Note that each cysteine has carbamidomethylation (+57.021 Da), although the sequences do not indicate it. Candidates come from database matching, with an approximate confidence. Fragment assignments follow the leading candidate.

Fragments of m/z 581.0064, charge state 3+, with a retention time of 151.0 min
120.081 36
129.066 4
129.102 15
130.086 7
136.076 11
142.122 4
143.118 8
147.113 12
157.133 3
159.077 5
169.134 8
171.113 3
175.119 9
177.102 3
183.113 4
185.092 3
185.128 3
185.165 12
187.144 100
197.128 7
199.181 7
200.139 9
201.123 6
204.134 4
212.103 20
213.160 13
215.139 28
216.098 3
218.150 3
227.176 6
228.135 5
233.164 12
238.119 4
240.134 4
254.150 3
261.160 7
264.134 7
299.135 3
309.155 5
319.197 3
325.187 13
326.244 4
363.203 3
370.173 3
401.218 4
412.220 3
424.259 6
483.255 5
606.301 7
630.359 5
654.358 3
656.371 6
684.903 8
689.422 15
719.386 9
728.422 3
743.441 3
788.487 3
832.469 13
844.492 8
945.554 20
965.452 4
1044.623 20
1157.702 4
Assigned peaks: 147.113 is y1 | 606.301 is y5 | 719.386 is y6 | 832.469 is y7 | 945.554 is y8 | 1044.623 is y9 | 1157.702 is y10 | 684.903 is y12^2 | 728.422 is y13^2 | 215.139 is b2 | 129.102 is y1-18 | 130.086 is y1-17 | 197.128 is b2-18 | 187.144 is a2 | 157.133 is internal LA-28 | 159.077 is internal AS | 185.092 is internal SP | 185.128 is internal LA | 185.165 is internal IV-28 | 199.181 is internal II-28 | 200.139 is internal NI-28 | 212.103 is internal PN | 213.160 is internal IV | 227.176 is internal II | 228.135 is internal NI | 299.135 is internal SPN | 325.187 is internal PNI | 326.244 is internal IVI | 370.173 is internal ASPN | 412.220 is internal SPNI
Sequence: TLASPNIVIILCGNKK
Estimated confidence: 0.99
Modified residues: only the fixed ones
Bond coverage: 10 of 15
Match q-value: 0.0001
Taxon: Taeniopygia guttata
Measured neutral mass: 1739.997 Da

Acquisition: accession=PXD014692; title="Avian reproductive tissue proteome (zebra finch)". Biological source: Taeniopygia guttata. Experimental condition: run type: fraction series; extract: RIPA buffer protein extract, SDS-PAGE in-gel tryptic digest. The peptides come from proteins digested with trypsin. MS/MS on Q Exactive, fragmentation by HCD.